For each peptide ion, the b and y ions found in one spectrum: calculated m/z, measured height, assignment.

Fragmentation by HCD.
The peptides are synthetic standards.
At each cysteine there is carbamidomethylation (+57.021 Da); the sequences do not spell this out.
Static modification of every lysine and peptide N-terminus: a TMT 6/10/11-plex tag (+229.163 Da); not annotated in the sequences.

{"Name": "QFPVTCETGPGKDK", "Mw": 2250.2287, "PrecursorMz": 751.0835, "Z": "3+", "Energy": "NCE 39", "mz": [120.081, 358.229, 376.276, 453.295, 491.303, 501.821, 505.297, 530.332, 580.856, 602.350, 645.377, 701.418, 725.392, 775.916, 802.466, 825.450, 873.977, 938.487, 947.511, 962.497, 1002.635, 1059.656, 1091.539, 1160.704, 1192.587, 1249.608], "intensity": [30, 999, 519, 20, 100, 210, 629, 180, 150, 50, 60, 140, 70, 150, 80, 30, 260, 50, 100, 20, 100, 100, 40, 50, 20, 20], "annotation": ["immonium F", "b1", "y1", "y4^2", "y2", "y5^2", "b2", "y6^2", "y7^2", "b3", "y8^2", "b4", "y9^2", "y10^2", "b5", "y11^2", "y12^2", "b13^2", "y13^2", "b6", "y5", "y6", "b7", "y7", "b8", "b9"]}

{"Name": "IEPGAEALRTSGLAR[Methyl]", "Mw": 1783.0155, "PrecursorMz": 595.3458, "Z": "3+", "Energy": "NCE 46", "mz": [187.132, 189.135, 260.172, 343.254, 373.256, 387.733, 430.277, 472.297, 479.793, 517.309, 544.315, 608.344, 618.357, 626.371, 656.870, 697.408, 706.391, 721.392, 798.451, 826.451, 897.488, 1010.572], "intensity": [40, 999, 70, 430, 30, 30, 100, 649, 150, 190, 30, 50, 280, 300, 340, 230, 70, 30, 60, 200, 100, 30], "annotation": ["y3^2", "y1", "y2", "b1", "y3", "y7^2", "y4", "b2", "y9^2", "y5", "y10^2", "y12^2", "y6", "b4", "y13^2", "b5", "b12^2", "y14^2", "b14^2", "b6", "b7", "b8"]}

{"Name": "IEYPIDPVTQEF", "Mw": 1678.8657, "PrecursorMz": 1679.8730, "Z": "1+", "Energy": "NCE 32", "mz": [343.254, 472.297, 524.235, 635.360, 720.356, 732.413, 845.497, 960.524, 1045.520, 1057.577, 1156.645, 1208.583, 1257.693, 1385.751, 1514.794], "intensity": [90, 300, 10, 350, 50, 80, 140, 999, 30, 30, 70, 10, 20, 30, 30], "annotation": ["b1", "b2", "y4", "b3", "y6", "b4", "b5", "b6", "y9", "b7", "b8", "y10", "b9", "b10", "b11"]}

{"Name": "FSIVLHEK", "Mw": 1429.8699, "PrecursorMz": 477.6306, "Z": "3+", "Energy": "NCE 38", "mz": [321.692, 376.276, 377.239, 378.234, 427.768, 463.787, 464.271, 505.318, 528.308, 577.355, 642.377, 676.423, 755.461, 789.507, 854.530], "intensity": [579, 519, 80, 70, 10, 40, 430, 999, 20, 899, 480, 839, 120, 310, 20], "annotation": ["y3^2", "y1", "b1", "y4^2", "y5^2", "b6^2", "b2", "y2", "b7^2", "b3", "y3", "b4", "y4", "b5", "y5"]}

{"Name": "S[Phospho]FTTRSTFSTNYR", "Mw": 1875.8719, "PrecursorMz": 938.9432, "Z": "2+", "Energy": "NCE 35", "mz": [175.119, 338.182, 397.169, 452.225, 553.273, 566.281, 616.805, 640.305, 740.863, 770.356, 787.373, 888.421, 975.453], "intensity": [999, 240, 40, 90, 90, 50, 80, 80, 100, 50, 130, 110, 350], "annotation": ["y1", "y2", "b1", "y3", "y4", "y9^2", "y10^2", "y5", "y12^2", "b11^2", "y6", "y7", "y8"]}

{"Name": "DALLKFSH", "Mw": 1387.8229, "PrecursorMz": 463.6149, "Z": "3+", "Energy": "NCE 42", "mz": [156.077, 243.109, 345.197, 390.177, 416.234, 500.334, 529.318, 573.868, 617.384, 642.402, 747.435], "intensity": [999, 220, 230, 30, 430, 589, 470, 70, 20, 140, 20], "annotation": ["y1", "y2", "b1", "y3", "b2", "b5^2", "b3", "b6^2", "b7^2", "b4", "y4"]}

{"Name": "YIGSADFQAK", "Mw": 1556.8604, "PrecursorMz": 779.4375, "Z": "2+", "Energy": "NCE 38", "mz": [376.276, 393.234, 447.313, 506.318, 563.339, 575.371, 650.371, 721.408, 722.440, 836.435, 837.467, 908.504, 983.504, 995.536, 1052.557, 1111.562, 1165.641, 1182.599], "intensity": [450, 999, 370, 290, 140, 160, 130, 70, 340, 380, 170, 50, 80, 50, 180, 100, 110, 40], "annotation": ["y1", "b1", "y2", "b2", "b3", "y3", "b4", "b5", "y4", "b6", "y5", "y6", "b7", "y7", "y8", "b8", "y9", "b9"]}